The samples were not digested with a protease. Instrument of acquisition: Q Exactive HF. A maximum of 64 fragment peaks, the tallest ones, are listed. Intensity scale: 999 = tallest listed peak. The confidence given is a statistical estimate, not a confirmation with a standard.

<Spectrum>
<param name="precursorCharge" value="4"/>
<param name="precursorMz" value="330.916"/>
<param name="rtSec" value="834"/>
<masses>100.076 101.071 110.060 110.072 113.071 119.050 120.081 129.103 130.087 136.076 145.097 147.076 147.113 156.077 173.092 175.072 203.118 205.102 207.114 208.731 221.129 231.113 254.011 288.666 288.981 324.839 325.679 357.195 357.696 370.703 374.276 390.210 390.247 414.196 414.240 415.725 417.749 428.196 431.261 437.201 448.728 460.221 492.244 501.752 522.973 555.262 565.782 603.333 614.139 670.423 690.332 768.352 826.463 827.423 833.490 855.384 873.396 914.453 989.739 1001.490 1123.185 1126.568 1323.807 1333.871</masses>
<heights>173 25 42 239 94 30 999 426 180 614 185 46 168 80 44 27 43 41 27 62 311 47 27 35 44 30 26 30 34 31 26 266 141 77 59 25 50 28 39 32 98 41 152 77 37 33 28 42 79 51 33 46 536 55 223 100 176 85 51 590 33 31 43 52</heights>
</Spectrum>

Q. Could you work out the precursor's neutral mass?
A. Using (m/z − 1.00728) × 4, the mass is 1319.635 Da.

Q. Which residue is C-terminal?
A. Lysine (K)

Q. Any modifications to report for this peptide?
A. No, none to report.

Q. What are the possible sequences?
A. ATFSSSHRYHK
Conf.: confident

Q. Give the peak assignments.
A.
  147.113 y1
  603.333 y4
  370.703 y5++
  827.423 y6
  914.453 y7
  1001.490 y8
  173.092 b2
  129.103 y1-H2O
  130.087 y1-NH3
  448.728 y7-H2O++
  492.244 y8-H2O++
  565.782 y9-H2O++
  145.097 a2
  147.076 int. SS-CO
  175.072 int. SS
  110.072 Imm-H
  120.081 Imm-F
  136.076 Imm-Y

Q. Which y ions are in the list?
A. y1, y4, y5, y6, y7 and y8.

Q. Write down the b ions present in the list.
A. b2.

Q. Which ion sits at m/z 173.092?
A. mz=173.092; ion=b2; description=the first 2 residues (AT), charge 1+

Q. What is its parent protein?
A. Protein transport protein Sec31A (SEC31A, O94979), residues 61 to 71.